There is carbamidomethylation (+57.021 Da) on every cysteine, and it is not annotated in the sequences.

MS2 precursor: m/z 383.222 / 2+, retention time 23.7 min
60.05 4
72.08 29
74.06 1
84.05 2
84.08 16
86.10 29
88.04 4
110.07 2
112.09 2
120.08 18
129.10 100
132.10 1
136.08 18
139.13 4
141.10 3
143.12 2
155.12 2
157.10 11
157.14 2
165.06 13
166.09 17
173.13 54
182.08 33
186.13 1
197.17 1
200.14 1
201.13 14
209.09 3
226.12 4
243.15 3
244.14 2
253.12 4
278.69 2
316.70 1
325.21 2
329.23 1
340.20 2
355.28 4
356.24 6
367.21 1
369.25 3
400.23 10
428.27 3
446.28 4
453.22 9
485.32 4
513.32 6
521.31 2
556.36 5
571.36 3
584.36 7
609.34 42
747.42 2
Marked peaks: 182.08 (y1+ +Y); 253.12 (y2+ +A); 609.34 (y5+ +SRI); 157.10 (b2+ +GV); 400.23 (b4+ +SR); 513.32 (b5+ +I); 584.36 (b6+ +A); 226.12 (b3-H2O+); 129.10 (a2+); 485.32 (a5+); 556.36 (a6+); 244.14 (SR internal); 428.27 (SRIA internal); 60.05 (immonium S); 72.08 (immonium V); 86.10 (immonium L/I); 112.09 (immonium R-NH3); 136.08 (immonium Y)
Likeliest peptide: GVSRIAY
Match probability: 95%
Not ruled out: nothing close
Modifications: none; Calculated mass: 764.4181 Da; Intensity explained: 60%; Bonds covered: 4 of 6; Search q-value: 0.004; Precursor neutral mass: 764.429 Da; Residues the ladder does not order: G1-V2, S3-R4

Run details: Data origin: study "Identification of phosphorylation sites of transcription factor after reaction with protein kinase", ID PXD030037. Taxonomy: Malus domestica. The sample: extract: in-gel chymotrypsin digest. The protein sample was treated with chymotrypsin for digestion. The mass spectrometer used for acquisition was Q Exactive.